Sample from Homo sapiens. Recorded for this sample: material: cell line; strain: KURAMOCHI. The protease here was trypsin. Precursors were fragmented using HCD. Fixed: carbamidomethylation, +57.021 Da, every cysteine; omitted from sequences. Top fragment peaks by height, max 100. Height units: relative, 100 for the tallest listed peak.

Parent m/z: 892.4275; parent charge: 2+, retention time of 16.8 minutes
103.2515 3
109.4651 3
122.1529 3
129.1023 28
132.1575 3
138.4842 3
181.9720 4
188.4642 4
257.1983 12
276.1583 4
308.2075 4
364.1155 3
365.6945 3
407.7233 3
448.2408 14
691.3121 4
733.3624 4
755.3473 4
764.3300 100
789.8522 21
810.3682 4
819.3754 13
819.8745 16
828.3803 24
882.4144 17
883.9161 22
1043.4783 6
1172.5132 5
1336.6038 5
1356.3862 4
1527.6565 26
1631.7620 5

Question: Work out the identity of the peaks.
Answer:
- y2 +EK, 276.1583
- y4 +TA, 448.2408
- y6 +QD, 691.3121
- y7 +H, 828.3803
- y10 +GSA, 1043.4783
- y11 +E, 1172.5132
- y14 +PEE, 1527.6565
- y14++, 764.3300
- b2 +KK, 257.1983
- b12, 1336.6038
- b15++ +TAE, 819.3754
- y1-H2O, 129.1023
- y7-H2O, 810.3682
- y15-NH3++, 819.8745
- prec-NH3++, 883.9161

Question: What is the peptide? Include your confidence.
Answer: KKPEEEGSAHQDTAEK
Conf.: very strong